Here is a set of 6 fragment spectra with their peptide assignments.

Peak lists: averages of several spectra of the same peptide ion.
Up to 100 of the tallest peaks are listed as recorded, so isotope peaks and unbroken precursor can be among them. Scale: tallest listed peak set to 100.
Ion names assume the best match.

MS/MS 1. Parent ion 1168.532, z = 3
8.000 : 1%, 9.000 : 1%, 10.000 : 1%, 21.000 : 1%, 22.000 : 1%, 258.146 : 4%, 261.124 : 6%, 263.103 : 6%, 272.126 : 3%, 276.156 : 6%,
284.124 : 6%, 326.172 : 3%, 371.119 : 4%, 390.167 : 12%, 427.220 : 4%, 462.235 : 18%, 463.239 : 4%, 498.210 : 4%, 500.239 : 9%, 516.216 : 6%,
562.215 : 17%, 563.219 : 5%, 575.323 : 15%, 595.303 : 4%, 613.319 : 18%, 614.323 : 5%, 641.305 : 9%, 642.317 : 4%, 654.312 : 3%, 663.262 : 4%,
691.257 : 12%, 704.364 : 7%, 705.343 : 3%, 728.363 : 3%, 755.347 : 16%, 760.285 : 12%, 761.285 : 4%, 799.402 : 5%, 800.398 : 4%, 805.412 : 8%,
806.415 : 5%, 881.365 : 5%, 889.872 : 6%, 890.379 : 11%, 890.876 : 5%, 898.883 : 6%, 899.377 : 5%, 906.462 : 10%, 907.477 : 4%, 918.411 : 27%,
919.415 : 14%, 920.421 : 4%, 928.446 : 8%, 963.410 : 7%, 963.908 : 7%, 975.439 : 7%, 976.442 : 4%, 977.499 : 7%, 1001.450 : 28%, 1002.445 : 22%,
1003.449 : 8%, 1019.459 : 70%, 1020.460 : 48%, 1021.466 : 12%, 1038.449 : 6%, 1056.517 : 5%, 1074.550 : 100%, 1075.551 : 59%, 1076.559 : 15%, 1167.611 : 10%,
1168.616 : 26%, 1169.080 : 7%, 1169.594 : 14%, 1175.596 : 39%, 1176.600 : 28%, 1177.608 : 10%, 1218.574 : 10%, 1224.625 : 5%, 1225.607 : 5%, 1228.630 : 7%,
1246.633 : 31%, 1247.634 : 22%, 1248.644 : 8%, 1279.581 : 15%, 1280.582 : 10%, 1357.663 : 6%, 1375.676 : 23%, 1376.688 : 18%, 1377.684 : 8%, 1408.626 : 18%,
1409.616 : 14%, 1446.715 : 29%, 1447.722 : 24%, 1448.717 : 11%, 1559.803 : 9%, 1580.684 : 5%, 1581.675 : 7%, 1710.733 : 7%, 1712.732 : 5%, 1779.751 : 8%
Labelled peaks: 276.156 is y2 | 462.235 is y3 | 575.323 is y4 | 704.364 is y5 | 805.412 is y6 | 906.462 is y7 | 977.499 is y8 | 1074.550 is y9 | 1175.596 is y10 | 1246.633 is y11 | 1375.676 is y12 | 1446.715 is y13 | 1559.803 is y14 | 263.103 is b2 | 641.305 is b5 | 258.146 is y2-H2O | 1228.630 is y11-H2O | 1357.663 is y12-H2O | 613.319 is a5 | 261.124 is int(PY) | 272.126 is int(AEA) | 390.167 is int(PYE) | 500.239 is int(PATTE) | 562.215 is int(PYEGD) | 691.257 is int(PYEGDE) | 463.239 is y3 13C | 563.219 is int(PYEGD) 13C | 614.323 is a5 13C | 642.317 is b5 13C | 806.415 is y6 13C | 907.477 is y7 13C | 1075.551 is y9 13C | 1076.559 is y9 13C2 | 1176.600 is y10 13C | 1177.608 is y10 13C2 | 1247.634 is y11 13C | 1248.644 is y11 13C2 | 1376.688 is y12 13C | 1377.684 is y12 13C2 | 1447.722 is y13 13C | 1448.717 is y13 13C2
Hits:
#1 DFIQHN[Deamidated]YTPYEGDESFLAEATPATTELWEK | secure
Chemical formula: C159H223N35O55
Protein match: PFL-like enzyme TdcE (tdcE, P42632)
Protein's organism: Escherichia coli

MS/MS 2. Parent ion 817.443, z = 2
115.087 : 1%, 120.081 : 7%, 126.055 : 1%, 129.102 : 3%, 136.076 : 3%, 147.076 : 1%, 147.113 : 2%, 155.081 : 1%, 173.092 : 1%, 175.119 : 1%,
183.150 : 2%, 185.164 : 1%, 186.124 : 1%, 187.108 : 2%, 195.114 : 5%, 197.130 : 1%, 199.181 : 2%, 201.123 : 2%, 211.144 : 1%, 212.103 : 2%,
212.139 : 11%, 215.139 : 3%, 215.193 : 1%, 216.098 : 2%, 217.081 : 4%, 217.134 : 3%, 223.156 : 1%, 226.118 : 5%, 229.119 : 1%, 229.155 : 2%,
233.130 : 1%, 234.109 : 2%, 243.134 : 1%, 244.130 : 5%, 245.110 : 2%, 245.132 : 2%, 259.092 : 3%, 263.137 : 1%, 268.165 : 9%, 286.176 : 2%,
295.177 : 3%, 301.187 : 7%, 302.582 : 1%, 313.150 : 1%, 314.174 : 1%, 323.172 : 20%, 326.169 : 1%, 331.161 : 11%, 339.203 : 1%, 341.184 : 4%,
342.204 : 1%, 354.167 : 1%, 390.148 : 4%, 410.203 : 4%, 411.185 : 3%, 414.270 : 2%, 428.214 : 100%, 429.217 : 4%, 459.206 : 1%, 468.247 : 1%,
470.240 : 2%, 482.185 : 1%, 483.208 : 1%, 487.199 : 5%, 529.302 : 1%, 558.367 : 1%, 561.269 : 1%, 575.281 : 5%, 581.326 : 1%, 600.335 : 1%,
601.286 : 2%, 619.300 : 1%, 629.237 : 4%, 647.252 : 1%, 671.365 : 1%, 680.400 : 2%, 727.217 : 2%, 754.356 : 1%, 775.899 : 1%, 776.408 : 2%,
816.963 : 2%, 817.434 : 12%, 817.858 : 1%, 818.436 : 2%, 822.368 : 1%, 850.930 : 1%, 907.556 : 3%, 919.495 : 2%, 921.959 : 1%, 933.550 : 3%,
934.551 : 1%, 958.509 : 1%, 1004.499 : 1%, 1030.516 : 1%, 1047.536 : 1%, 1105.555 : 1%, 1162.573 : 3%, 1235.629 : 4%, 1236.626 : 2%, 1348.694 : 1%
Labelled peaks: 147.113 is y1 | 301.187 is y3 | 414.270 is y4 | 529.302 is y5 | 600.335 is y6 | 919.495 is y9 | 1235.629 is y12 | 173.092 is b2 | 286.176 is b3 | 129.102 is y1-H2O | 186.124 is y2-H2O | 187.108 is y2-NH3 | 1030.516 is y10-NH3 | 155.081 is b2-H2O | 268.165 is b3-H2O | 817.434 is precursor++ | 120.081 is imm(F) | 1236.626 is y12 13C
Hits:
#1 ATLISTQTFAADLPGK | probable
Chemical formula: C73H120N18O24
Protein match: Glycine betaine/proline betaine-binding periplasmic protein (proX, P0AFM2)
Protein's organism: Escherichia coli

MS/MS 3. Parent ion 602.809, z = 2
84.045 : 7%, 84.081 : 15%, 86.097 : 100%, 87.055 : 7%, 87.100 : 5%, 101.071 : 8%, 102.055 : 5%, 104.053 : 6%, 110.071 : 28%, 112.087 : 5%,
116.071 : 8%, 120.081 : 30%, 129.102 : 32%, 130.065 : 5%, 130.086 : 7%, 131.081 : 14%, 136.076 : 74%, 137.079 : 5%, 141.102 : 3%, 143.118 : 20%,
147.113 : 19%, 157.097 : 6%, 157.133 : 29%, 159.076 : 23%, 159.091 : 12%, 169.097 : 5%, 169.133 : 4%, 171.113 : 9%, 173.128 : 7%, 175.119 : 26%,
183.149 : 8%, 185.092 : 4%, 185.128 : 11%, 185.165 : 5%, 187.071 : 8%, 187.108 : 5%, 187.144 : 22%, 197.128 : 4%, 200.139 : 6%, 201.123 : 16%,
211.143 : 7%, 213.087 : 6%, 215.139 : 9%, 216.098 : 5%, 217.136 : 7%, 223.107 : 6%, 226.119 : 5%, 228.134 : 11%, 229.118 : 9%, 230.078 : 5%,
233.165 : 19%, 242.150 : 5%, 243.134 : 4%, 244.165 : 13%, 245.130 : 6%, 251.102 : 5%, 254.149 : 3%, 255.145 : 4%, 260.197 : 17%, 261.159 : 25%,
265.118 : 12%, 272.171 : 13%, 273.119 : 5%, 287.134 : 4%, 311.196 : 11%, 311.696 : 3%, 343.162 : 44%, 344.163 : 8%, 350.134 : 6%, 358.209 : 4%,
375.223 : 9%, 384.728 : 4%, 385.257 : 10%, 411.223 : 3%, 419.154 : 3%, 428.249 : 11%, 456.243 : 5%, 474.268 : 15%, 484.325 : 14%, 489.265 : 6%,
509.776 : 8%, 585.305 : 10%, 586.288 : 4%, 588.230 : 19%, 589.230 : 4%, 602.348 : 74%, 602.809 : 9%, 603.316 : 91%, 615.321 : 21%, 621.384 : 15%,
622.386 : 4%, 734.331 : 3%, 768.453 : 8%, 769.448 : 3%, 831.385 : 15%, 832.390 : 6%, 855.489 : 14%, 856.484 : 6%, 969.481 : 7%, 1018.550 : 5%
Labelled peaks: 175.119 is y1 | 272.171 is y2 | 385.257 is y3 | 484.325 is y4 | 621.384 is y5 | 311.196 is y5++ | 768.453 is y6 | 384.728 is y6++ | 855.489 is y7 | 428.249 is y7++ | 1018.550 is y8 | 509.776 is y8++ | 187.071 is b2 | 350.134 is b3 | 255.145 is y2-NH3 | 419.154 is b4-H2O | 159.076 is a2 | 602.809 is precursor++ | 86.097 is imm(L/I) | 110.071 is imm(H) | 112.087 is imm(R-NH3) | 120.081 is imm(F) | 136.076 is imm(Y) | 87.100 is imm(L/I) 13C | 137.079 is imm(Y) 13C | 311.696 is y5++ 13C | 622.386 is y5 13C | 769.448 is y6 13C | 856.484 is y7 13C
Hits:
#1 DAYSFHVLPR | secure
Chemical formula: C56H81N15O15
Protein match: Ubiquinone/menaquinone biosynthesis C-methyltransferase UbiE (ubiE, P0A887)
Protein's organism: Escherichia coli

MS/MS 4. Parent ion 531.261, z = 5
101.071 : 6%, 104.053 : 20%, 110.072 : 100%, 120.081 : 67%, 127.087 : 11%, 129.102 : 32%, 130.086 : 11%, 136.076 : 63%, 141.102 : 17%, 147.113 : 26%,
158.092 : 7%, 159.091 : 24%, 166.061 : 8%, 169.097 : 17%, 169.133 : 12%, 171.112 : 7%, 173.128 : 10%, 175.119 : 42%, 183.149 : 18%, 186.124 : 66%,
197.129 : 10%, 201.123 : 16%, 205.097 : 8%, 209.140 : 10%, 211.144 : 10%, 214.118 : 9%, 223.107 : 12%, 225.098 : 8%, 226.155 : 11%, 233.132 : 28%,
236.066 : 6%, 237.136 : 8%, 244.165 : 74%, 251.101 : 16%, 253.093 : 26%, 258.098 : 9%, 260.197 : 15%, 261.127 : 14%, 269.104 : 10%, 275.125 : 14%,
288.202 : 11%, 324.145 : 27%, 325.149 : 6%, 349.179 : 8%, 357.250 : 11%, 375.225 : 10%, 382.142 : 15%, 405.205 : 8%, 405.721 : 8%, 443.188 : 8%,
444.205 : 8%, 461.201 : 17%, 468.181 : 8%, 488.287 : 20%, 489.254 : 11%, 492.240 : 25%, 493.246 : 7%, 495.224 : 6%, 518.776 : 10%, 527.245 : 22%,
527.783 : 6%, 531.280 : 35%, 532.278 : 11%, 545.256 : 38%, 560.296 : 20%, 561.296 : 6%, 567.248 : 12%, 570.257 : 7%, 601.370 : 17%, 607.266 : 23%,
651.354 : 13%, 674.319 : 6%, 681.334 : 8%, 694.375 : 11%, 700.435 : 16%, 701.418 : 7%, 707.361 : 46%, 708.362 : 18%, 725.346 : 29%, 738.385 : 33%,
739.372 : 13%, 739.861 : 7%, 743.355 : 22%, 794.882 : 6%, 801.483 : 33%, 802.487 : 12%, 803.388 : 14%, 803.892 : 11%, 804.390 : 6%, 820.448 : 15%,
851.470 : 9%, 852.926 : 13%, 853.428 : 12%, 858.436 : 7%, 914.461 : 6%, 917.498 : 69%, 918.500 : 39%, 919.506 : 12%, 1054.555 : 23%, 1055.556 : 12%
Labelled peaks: 175.119 is y1 | 405.205 is y3 | 492.240 is y4 | 607.266 is y5 | 739.372 is y12++ | 803.388 is y13++ | 852.926 is y14++ | 253.093 is b2 | 468.181 is b4 | 567.248 is b5 | 158.092 is y1-NH3 | 794.882 is y13-NH3++ | 275.125 is b5-H2O++ | 225.098 is a2 | 101.071 is imm(Q) | 104.053 is imm(M) | 110.072 is imm(H) | 120.081 is imm(F) | 136.076 is imm(Y) | 493.246 is y4 13C | 803.892 is y13++ 13C | 804.390 is y13++ 13C2 | 853.428 is y14++ 13C
Hits:
#1 DHTNVLMHVQGYFRPHIDSTER | secure
Chemical formula: C115H174N36O35S
Protein match: Uncharacterized protein YbgA (ybgA, P24252)
Protein's organism: Escherichia coli

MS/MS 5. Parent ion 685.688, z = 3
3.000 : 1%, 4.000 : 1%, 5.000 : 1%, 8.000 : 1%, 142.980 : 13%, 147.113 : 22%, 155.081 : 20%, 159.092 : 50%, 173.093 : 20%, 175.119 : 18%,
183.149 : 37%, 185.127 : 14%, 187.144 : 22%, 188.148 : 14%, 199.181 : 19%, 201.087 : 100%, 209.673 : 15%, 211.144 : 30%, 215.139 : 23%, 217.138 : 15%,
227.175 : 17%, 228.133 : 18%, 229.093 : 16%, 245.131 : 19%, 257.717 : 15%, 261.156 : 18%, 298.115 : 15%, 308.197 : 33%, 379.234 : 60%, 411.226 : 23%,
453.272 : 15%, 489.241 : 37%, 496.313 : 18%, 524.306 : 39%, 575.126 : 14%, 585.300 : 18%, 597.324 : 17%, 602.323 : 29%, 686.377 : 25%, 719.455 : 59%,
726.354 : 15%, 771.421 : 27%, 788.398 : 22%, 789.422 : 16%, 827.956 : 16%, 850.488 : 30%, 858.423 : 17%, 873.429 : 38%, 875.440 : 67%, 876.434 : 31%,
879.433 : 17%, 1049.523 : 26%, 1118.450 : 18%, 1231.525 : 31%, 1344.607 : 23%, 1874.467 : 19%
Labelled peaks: 147.113 is y1 | 261.156 is y2 | 489.241 is y4 | 245.131 is y4++ | 602.323 is y5 | 788.398 is y6 | 875.440 is y7 | 411.226 is b4 | 524.306 is b5 | 585.300 is y5-NH3 | 858.423 is y7-NH3 | 1049.523 is b11-H2O | 496.313 is a5 | 453.272 is int(PLEI) | 159.092 is imm(W) | 876.434 is y7 13C
Hits:
#1 APLEIADGQATISWLNNNK | probable
Chemical formula: C90H143N25O30
Protein match: Intermembrane phospholipid transporter YhdP (yhdP, P46474)
Protein's organism: Escherichia coli

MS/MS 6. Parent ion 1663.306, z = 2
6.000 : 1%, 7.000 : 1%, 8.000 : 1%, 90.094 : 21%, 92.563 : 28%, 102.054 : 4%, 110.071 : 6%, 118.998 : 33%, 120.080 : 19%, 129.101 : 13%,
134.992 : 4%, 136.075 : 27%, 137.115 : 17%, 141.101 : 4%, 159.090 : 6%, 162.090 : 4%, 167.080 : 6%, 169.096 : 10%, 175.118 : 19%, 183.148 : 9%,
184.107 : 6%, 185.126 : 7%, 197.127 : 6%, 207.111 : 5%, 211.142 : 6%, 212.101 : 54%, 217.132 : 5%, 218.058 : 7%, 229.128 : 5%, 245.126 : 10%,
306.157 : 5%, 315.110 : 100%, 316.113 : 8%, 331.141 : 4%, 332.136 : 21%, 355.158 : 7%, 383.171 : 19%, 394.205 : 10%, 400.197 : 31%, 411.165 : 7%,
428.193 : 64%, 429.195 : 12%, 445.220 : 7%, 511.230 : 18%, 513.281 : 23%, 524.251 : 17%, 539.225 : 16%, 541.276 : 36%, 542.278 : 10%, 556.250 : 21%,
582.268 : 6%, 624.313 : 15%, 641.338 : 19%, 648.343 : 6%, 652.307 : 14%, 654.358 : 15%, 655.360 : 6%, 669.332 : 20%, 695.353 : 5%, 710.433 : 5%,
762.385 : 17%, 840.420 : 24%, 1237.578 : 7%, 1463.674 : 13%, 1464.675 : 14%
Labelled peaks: 175.118 is y1 | 306.157 is y2 | 648.343 is y6 | 762.385 is y7 | 1237.578 is y11 | 1463.674 is y13 | 169.096 is b2 | 556.250 is b5 | 669.332 is b6 | 539.225 is b5-NH3 | 652.307 is b6-NH3 | 141.101 is a2 | 641.338 is a6 | 355.158 is int(PEQ) | 102.054 is imm(E) | 120.080 is imm(F) | 136.075 is imm(Y) | 1464.675 is y13 13C
Hits:
#1 APNC[Carbamidomethyl]LLLADLPFMAYATPEQAFENAATVMR | probable
Chemical formula: C148H229N37O44S3
Protein match: 3-methyl-2-oxobutanoate hydroxymethyltransferase (panB, P31057)
Protein's organism: Escherichia coli

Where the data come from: This one is from Escherichia coli. Spectra were acquired by HCD fragmentation.